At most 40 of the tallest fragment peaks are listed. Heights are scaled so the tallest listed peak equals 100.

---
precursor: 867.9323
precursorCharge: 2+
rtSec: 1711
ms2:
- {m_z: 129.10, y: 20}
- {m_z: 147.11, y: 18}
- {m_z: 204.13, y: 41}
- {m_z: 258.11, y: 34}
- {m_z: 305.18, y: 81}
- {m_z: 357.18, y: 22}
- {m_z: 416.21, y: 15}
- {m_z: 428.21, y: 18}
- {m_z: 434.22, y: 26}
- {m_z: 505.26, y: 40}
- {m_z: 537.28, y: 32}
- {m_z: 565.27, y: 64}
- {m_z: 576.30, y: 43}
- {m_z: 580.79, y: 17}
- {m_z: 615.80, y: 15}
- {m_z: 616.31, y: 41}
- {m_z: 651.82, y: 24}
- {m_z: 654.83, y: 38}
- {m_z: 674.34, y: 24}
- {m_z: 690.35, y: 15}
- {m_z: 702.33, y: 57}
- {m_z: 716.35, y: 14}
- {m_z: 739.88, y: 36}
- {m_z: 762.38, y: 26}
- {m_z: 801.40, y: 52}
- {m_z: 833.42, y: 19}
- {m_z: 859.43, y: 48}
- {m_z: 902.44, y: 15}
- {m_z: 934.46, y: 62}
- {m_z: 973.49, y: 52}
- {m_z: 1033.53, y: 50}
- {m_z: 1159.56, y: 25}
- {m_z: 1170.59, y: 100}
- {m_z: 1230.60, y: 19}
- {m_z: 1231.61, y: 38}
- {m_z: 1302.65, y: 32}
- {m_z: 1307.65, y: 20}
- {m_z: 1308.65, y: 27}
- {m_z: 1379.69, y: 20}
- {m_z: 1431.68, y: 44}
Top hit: AADVAHHVTAWAAETGK (confidence 99%)
Monoisotopic mass: 1733.8485 Da
Precursor error: +0.9 ppm
Bond coverage: 14 of 16
From protein: PH domain-containing protein (SMACR_00211, A0A8S9A1B3)
Residues: 124-140
Taxon: Sordaria macrospora
Neutral mass: 1733.850 Da
Order not fixed by the main ion series: A1-D3
Peaks accounted for:
- y11, 1170.59
- y3, 305.18
- b6, 565.27
- y9, 934.46
- b7, 702.33
- b8, 801.40
- b10, 973.49
- y10, 1033.53
- p-NH3(2+), 859.43
- y6, 576.30
- y2, 204.13
- y5, 505.26
- b3, 258.11
- a6, 537.28
- y12 iso1, 1308.65
- y4, 434.22
- y7, 762.38
- b11, 1159.56
- a7, 674.34
- b4, 357.18
- y12, 1307.65
- y1-H2O, 129.10
- y8, 833.42
- b12, 1230.60
- y1, 147.11
- b5, 428.21
- b9, 902.44
- y4-H2O, 416.21
- b12(2+), 615.80

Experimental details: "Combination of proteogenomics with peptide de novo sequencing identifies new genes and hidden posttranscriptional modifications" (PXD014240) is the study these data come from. The analysed material came from Sordaria macrospora. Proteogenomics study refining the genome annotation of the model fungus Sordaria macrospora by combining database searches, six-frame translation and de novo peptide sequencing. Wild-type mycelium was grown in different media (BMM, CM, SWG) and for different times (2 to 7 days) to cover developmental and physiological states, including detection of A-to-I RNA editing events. The sample: strain: R19027 (wild type); genotype: wild type; genome: PRJNA391581; material: mycelium; time: 7 days; medium: BMM liquid medium; method: trypsin digestion, pH 8. Proteolytic enzyme: trypsin.